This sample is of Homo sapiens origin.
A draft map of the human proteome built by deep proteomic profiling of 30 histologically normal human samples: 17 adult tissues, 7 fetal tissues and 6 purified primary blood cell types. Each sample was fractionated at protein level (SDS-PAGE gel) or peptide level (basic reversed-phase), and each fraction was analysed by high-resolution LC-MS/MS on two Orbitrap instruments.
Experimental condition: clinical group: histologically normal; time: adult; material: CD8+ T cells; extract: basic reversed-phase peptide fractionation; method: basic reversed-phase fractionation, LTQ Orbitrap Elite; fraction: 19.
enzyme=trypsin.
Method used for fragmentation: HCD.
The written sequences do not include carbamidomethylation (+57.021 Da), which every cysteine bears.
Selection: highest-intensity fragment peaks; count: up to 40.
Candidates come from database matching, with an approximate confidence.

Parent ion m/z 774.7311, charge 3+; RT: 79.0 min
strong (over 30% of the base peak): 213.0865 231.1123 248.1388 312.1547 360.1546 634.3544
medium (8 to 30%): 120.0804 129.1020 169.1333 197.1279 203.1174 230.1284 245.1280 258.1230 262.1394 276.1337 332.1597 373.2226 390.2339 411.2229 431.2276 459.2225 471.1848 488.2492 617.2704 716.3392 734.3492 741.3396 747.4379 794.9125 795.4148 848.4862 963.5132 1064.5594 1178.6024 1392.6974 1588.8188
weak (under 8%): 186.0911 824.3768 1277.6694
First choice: QFPDFVPVDVNTDTIPFKDK
Estimated probability: 99%
PTMs: none; Calculated monoisotopic mass: 2321.1580 Da; Explained intensity: 84%; Neutral mass: 2321.171 Da; Residues the ladder does not order: Q1-F2, P3-V6, P7-V8, P16-F17, D19-K20
Assigned peaks:
- 120.0804: Imm-F
- 129.1020: y1-H2O
- 169.1333: internal VP-CO
- 197.1279: internal VP
- 213.0865: internal PD
- 245.1280: internal FP
- 248.1388: a2
- 258.1230: b2-H2O
- 262.1394: y2
- 276.1337: b2
- 312.1547: internal PVD
- 360.1546: internal FPD
- 373.2226: internal PFK
- 390.2339: y3
- 411.2229: internal VPVD
- 459.2225: internal PDFV
- 471.1848: b4-NH3
- 488.2492: internal PFKD
- 617.2704: b5-H2O
- 634.3544: y5
- 716.3392: b6-H2O
- 734.3492: b6
- 747.4379: y6
- 794.9125: y14++
- 795.4148: y14++ 13C
- 848.4862: y7
- 963.5132: y8
- 1064.5594: y9
- 1178.6024: y10
- 1277.6694: y11
- 1392.6974: y12
- 1588.8188: y14